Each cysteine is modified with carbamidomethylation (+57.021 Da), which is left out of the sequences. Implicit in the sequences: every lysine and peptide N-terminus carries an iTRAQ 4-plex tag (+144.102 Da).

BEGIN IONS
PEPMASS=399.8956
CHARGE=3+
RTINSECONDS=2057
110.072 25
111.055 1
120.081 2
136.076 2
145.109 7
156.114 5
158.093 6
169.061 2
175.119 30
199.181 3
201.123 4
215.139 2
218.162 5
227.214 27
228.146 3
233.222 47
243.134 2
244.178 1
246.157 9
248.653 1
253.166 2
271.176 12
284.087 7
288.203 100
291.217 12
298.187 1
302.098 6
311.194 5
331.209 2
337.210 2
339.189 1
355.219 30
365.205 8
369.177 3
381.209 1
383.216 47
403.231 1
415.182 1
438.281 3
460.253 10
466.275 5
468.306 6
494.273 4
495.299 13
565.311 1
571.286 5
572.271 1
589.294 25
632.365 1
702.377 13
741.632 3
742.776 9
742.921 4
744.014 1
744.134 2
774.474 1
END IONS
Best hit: THLIEGDIR (confidence 0.99)
Mods: only the fixed ones
Molecular formula: C49[13C]3H88N15[15N]O16
Theoretical neutral mass: 1196.6635 Da
Mass error: +1.2 ppm
Bond coverage: 8 of 8
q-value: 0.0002
Measured neutral mass: 1196.665 Da
Residues whose order the peaks leave open: none
Annotated peaks: 110.072 is H immonium, 145.109 is whole tag, 158.093 is y1-NH3, 175.119 is y1, 215.139 is internal IE-CO, 218.162 is a1, 243.134 is internal IE, 246.157 is b1, 248.653 is b3(2+), 271.176 is y2-NH3, 284.087 is internal EGD-H2O, 288.203 is y2, 302.098 is internal EGD, 355.219 is a2, 365.205 is b2-H2O, 383.216 is b2, 403.231 is y3, 415.182 is internal IEGD, 460.253 is y4, 468.306 is a3, 571.286 is y5-H2O, 572.271 is y5-NH3, 589.294 is y5, 702.377 is y6

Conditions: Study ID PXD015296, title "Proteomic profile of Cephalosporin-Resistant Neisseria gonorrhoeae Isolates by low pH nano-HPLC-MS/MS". Organism(s): Neisseria gonorrhoeae. The sample: material: cells; medium: GC agar; time: 20 h growth; extract: whole-cell lysate, tryptic peptides; itraq channels: reference strain ATCC 49226 (114) and three cephalosporin-resistant clinical isolates (115, 116, 117). The proteins had been digested by trypsin. Measured on Q Exactive.